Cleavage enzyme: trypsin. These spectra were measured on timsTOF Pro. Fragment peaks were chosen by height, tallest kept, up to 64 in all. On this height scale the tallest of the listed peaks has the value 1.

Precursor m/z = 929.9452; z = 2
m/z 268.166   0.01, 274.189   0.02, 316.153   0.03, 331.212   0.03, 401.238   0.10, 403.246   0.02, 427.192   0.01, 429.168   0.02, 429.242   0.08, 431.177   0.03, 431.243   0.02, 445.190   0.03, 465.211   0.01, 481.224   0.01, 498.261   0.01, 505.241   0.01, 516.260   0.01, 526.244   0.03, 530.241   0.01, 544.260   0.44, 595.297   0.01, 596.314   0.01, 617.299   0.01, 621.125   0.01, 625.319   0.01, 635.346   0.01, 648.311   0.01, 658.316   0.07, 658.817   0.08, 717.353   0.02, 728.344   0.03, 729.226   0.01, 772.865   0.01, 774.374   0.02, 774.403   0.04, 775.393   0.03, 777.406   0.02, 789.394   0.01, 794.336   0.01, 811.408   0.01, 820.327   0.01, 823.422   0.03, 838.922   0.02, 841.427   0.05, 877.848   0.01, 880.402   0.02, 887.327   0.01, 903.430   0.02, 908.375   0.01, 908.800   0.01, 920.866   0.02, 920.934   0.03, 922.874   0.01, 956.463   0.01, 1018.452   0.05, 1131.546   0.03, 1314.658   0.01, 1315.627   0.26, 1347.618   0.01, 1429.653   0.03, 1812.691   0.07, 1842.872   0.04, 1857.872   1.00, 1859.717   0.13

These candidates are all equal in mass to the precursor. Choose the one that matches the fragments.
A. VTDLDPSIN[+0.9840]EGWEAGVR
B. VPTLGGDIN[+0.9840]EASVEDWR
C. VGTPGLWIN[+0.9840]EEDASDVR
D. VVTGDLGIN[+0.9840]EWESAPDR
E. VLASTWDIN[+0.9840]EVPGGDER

Answer: A, VTDLDPSIN[+0.9840]EGWEAGVR. Totals of matched b and y ions: 15 for A, 1 for B, 2 for C, 1 for D and 1 for E.

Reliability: confident
Peak assignments: y(2) 274.189 | b(3) 316.153 | y(3) 331.212 | a(4) 401.238 | b(4) 429.242 | int. TDLD 445.190 | b(5)-H2O 526.244 | b(5) 544.260 | y(12)^2 658.316 | y(12)^2 iso1 658.817 | b(7) 728.344 | y(7) 774.403 | b(8)-H2O 823.422 | b(8) 841.427 | y(16)^2 880.402 | y(8) 903.430 | precursor-H2O^2 920.934 | b(9) 956.463 | y(9) 1018.452 | y(10) 1131.546 | y(12) 1315.627